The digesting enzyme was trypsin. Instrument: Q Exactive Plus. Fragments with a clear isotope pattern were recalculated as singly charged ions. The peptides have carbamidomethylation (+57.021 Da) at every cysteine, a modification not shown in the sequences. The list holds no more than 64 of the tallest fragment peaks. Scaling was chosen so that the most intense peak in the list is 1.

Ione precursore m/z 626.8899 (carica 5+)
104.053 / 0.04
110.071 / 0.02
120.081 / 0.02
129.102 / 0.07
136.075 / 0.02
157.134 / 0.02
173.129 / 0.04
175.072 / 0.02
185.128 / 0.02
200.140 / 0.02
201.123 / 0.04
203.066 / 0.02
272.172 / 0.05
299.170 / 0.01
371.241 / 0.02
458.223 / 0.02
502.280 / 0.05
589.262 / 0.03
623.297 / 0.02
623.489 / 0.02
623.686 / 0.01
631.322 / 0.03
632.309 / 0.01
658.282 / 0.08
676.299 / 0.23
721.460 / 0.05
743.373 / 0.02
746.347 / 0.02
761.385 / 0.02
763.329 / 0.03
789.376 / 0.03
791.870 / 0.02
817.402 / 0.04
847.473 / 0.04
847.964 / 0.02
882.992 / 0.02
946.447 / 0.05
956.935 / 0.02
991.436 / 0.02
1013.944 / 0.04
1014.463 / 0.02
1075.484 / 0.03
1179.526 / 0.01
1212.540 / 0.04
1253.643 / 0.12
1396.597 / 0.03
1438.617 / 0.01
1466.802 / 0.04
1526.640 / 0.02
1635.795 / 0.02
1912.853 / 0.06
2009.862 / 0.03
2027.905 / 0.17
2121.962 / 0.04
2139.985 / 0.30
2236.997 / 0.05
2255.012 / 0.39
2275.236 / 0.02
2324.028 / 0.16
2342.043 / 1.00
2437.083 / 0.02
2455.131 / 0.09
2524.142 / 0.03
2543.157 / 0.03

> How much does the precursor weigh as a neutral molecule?
In daltons, 3129.413, from (m/z − 1.00728) × 5.

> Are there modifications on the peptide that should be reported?
Negative.

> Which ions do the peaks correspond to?
104.053 immonium M, 110.071 immonium H, 173.129 int. SL-CO, 175.072 int. SD-CO, 200.140 b(2), 201.123 int. SL, 203.066 int. SD, 272.172 y(2), 371.241 y(3), 458.223 b(4), 502.280 y(4), 589.262 b(5), 623.297 precursor-H2O⁵⁺, 623.489 precursor-NH3⁵⁺, 623.686 precursor-NH3⁵⁺+i, 631.322 y(5), 658.282 b(6)-H2O, 676.299 b(6), 761.385 a(7), 789.376 b(7), 791.870 y(12)²⁺, 817.402 y(6), 946.447 y(7), 956.935 y(15)²⁺, 991.436 b(9), 1013.944 y(16)²⁺, 1075.484 y(8), 1212.540 y(9), 1912.853 y(15), 2009.862 y(16)-NH3, 2121.962 y(17)-H2O, 2139.985 y(17), 2236.997 y(18)-H2O, 2255.012 y(18), 2324.028 y(19)-H2O, 2342.043 y(19), 2437.083 y(20)-H2O, 2455.131 y(20), 2524.142 y(21)-H2O

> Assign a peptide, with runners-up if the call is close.
AKEEMSLSDLNSQDRVDHEEWEMVPR [almost certain]

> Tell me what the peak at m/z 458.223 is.
The signal at m/z 458.223 is annotated b(4): the first 4 residues (AKEE), charge 1+.